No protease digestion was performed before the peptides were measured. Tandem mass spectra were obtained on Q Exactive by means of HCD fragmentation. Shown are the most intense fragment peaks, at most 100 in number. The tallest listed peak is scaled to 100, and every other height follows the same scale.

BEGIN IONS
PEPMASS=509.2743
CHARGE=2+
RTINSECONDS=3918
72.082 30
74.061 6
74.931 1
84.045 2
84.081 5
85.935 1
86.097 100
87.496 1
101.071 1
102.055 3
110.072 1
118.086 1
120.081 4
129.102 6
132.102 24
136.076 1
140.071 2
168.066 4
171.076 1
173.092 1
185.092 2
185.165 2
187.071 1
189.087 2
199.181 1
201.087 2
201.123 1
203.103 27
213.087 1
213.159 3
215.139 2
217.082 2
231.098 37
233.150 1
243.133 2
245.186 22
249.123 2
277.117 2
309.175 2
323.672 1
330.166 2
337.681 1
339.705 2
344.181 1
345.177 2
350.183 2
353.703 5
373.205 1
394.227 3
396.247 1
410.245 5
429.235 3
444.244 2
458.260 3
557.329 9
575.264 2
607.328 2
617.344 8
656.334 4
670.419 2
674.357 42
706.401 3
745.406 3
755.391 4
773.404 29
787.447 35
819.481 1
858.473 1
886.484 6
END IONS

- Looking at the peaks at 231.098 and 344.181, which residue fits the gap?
  The peaks are 113.083 apart, matching leucine or isoleucine (L/I) with residue mass 113.084.

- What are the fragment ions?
  - y1, 132.102
- y2, 233.150
- y5, 617.344
- y5^2, 309.175
- y6, 674.357
- y6^2, 337.681
- y7, 787.447
- y7^2, 394.227
- b2, 231.098
- b3, 344.181
- y2-H2O, 215.139
- b2-H2O, 213.087
- a1, 74.061
- a2, 203.103
- int EI, 243.133
- E-H2O immonium, 84.045
- L/I immonium, 86.097
- E immonium, 102.055

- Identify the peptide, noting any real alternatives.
  TEIGPRMTL (secure)

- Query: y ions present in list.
  y1, y2, y5, y6 and y7.

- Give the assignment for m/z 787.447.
  The peak at m/z 787.447 is the ion y7, which here means the last 7 residues (IGPRMTL), charge 1+.

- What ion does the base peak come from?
  Assignment for m/z 86.097: L/I immonium, i.e. the immonium ion of leucine or isoleucine.

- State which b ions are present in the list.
  b2 and b3.